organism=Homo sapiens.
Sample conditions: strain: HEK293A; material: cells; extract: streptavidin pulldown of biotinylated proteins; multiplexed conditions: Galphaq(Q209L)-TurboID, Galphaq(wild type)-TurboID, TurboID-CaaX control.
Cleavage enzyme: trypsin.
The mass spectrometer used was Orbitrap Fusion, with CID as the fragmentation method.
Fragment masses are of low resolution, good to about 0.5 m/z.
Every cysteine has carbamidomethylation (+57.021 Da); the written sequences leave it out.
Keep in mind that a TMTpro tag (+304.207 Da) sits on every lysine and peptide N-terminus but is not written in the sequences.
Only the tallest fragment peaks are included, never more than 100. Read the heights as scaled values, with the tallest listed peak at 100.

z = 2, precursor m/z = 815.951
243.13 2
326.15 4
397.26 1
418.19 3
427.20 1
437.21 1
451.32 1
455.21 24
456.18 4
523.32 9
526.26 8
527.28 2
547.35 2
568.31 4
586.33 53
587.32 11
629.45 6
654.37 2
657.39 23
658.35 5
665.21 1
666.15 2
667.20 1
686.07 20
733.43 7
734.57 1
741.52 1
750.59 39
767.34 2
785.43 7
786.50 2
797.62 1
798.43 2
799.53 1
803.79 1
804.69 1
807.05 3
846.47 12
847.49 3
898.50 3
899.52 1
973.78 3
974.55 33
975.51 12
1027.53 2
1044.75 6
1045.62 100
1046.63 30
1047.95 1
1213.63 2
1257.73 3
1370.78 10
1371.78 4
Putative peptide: LEGELQAPDLEL
Confidence in the match: near certain
Modifications: only the fixed ones
Elemental formula: C66[13C]7H120N14[15N]2O25
Monoisotopic mass: 1629.8786 Da
Explained intensity: 68%
Bond coverage: 8 of 11
Protein match: Neuroblast differentiation-associated protein AHNAK (AHNAK, Q09666)
Location: 5113-5124
Taxon: Homo sapiens
Ions assigned: 418.19 [b(1)] | 547.35 [b(2)] | 568.31 [y(5)-H2O] | 586.33 [y(5)] | 587.32 [y(5) iso1] | 657.39 [y(6)] | 658.35 [y(6) iso1] | 733.43 [b(4)] | 734.57 [b(4) iso1] | 785.43 [y(7)] | 786.50 [y(7) iso1] | 807.05 [precursor-H2O^2] | 846.47 [b(5)] | 847.49 [b(5) iso1] | 898.50 [y(8)] | 899.52 [y(8) iso1] | 974.55 [b(6)] | 975.51 [b(6) iso1] | 1045.62 [b(7)] | 1046.63 [b(7) iso1] | 1257.73 [b(9)] | 1370.78 [b(10)] | 1371.78 [b(10) iso1]